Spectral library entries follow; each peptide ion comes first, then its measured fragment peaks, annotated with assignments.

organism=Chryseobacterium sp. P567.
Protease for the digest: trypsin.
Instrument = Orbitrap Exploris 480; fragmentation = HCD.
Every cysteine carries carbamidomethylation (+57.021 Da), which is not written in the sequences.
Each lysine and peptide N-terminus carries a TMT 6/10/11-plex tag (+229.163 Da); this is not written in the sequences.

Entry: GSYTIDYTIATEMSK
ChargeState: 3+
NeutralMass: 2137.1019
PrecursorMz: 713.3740
productMz: [136.076,202.077,226.119,230.170,247.107,251.103,315.259,326.171,343.254,362.135,376.276,414.291,463.308,469.797,505.318,513.359,537.287,556.777,565.782,594.348,618.402,620.324,626.443,638.334,685.481,695.465,723.388,746.459,751.418,824.434,866.444,877.463,895.474,938.586,1009.630,1029.507,1033.570,1086.533,1112.545,1130.556]
I: [70,12,11,36,9,10,8,9,17,19,52,28,64,10,30,50,14,17,14,63,21,9,77,41,12,20,25,8,35,36,100,12,32,8,12,23,8,8,46,33]
ion: ["Y immonium",null,null,"intact tag",null,"internal SY",null,null,null,"internal TEM","y1",null,"y2",null,null,null,"b3",null,null,"y3",null,"b4-H2O",null,"b4",null,null,"y4",null,"b5","y5","b6","y6-H2O","y6",null,null,"b7",null,null,"b8-H2O","b8"]
ID confidence: near certain, 99%

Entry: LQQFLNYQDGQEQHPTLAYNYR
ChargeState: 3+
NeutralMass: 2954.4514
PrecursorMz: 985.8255
productMz: [110.071,110.836,120.081,136.076,175.119,202.077,221.103,230.170,235.119,301.114,315.259,343.254,373.723,452.224,471.312,558.783,567.788,568.819,599.371,615.286,686.326,718.445,746.439,788.878,799.408,859.522,900.456,957.982,973.565,979.498,979.982,980.149,980.484,997.509,1134.568,1136.631,1262.627,1264.688,1379.716,1391.669]
I: [40,5,6,17,8,9,4,11,6,3,4,9,3,4,10,4,4,4,20,7,11,5,24,4,7,22,8,4,27,3,3,4,15,100,16,13,6,8,9,6]
ion: ["H immonium",null,"F immonium","Y immonium","y1",null,null,"intact tag","internal HP","internal QDG","a1","b1",null,"y3","b2","y9-H2O²⁺","y9²⁺",null,"b3","y4","y5","a4","b4","y13²⁺","y6","b5","y7",null,"b6","y8-H2O","b14²⁺","p-NH3³⁺","y8-NH3","y8","y9","b7","y10","b8","b9","y11"]
ID confidence: near certain, 99%

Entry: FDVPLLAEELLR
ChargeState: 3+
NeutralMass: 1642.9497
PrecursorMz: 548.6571
productMz: [110.071,120.080,133.085,136.075,146.096,157.133,175.119,183.149,201.087,202.077,202.089,225.159,230.170,271.176,287.396,293.164,376.276,400.279,412.757,433.298,492.268,505.319,530.327,531.291,591.334,604.388,659.370,688.392,730.408,739.417,743.410,754.429,757.429,773.474,801.469,843.494,852.503,870.512,956.575,1164.747]
I: [13,14,12,4,5,4,14,5,4,100,5,5,11,5,3,7,9,3,3,12,14,5,5,5,28,4,9,4,16,14,3,4,12,5,17,10,4,8,5,5]
ion: [null,"F immonium",null,null,null,null,"y1",null,null,null,null,null,"intact tag","y2-NH3",null,null,null,null,null,null,"b2",null,"y4",null,"b3",null,"y5","b4","y6",null,null,null,null,"a5","b5","y7",null,null,"y8",null]
ID confidence: near certain, 99%

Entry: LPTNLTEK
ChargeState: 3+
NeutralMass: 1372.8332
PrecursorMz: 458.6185
productMz: [110.071,175.119,200.139,202.077,203.102,212.103,229.093,230.170,232.140,240.098,244.157,248.178,253.633,262.176,315.259,342.177,343.254,351.166,369.199,376.276,431.245,480.760,487.308,497.328,505.318,506.258,523.344,541.355,606.366,611.371,616.350,619.342,627.402,629.327,637.388,655.397,719.449,732.427,740.487,768.481]
I: [18,6,6,9,6,6,11,37,11,13,6,14,8,14,16,6,90,8,23,72,6,9,16,6,90,32,23,30,74,9,7,24,17,6,7,100,6,9,6,10]
ion: [null,null,null,null,null,null,null,"intact tag",null,null,"y2-H2O²⁺",null,null,null,"a1",null,"b1",null,null,"y1",null,null,"y2-H2O",null,"y2",null,"b3-H2O","b3","y3",null,null,null,"a4",null,"b4-H2O","b4","y4",null,"a5","b5"]
ID confidence: near certain, 99%

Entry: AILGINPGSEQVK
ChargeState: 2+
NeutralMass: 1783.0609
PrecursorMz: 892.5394
productMz: [110.071,202.078,230.170,273.212,301.207,376.276,386.296,414.291,475.344,487.278,499.215,499.380,527.375,584.396,603.402,669.486,697.480,732.445,783.529,811.522,819.479,876.497,883.534,884.025,955.540,973.550,1052.635,1070.566,1087.593,1098.562,1181.670,1200.676,1257.699,1309.736,1370.782,1408.798,1483.864,1554.904,1625.947,1626.946]
I: [5,24,63,15,57,53,20,68,18,6,6,7,48,66,20,17,43,9,9,64,9,13,11,24,6,100,5,7,44,5,8,9,38,8,28,9,10,8,9,24]
ion: [null,null,"intact tag","a1","b1","y1","a2","b2","y2","y7²⁺","internal PGSEQ","a3","b3","b4","y3","a5","b5","y4","a6","b6","y5","y6","p-H2O²⁺","p-NH3²⁺","y7-H2O","y7","b9","y8-NH3","y8",null,"b10","y9","y10","b11","y11","b12","y12",null,null,null]
ID confidence: near certain, 99%

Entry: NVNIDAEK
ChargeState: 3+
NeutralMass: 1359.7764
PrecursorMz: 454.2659
productMz: [110.071,115.050,155.118,159.076,173.092,183.113,187.071,199.633,201.087,202.077,208.147,229.118,230.170,244.157,256.655,279.166,282.180,304.684,313.197,316.218,335.708,344.213,376.275,384.707,415.286,443.281,460.309,487.307,505.318,529.329,556.321,557.324,576.355,642.413,670.408,673.372,691.381,768.407,785.434,856.468]
I: [2,2,3,8,4,7,4,4,3,12,6,5,19,7,3,6,2,4,18,3,2,41,63,3,12,48,2,9,40,10,3,100,44,5,7,6,29,5,18,2]
ion: [null,null,null,"internal DA-CO","internal AE-CO",null,"internal DA",null,"internal AE",null,null,"internal ID","intact tag","y2-H2O²⁺",null,null,null,null,null,"a1",null,"b1","y1",null,"a2","b2",null,"y2-H2O","y2","a3",null,"b3","y3","a4","b4","y4-H2O","y4","b5-NH3","b5","b6"]
ID confidence: near certain, 99%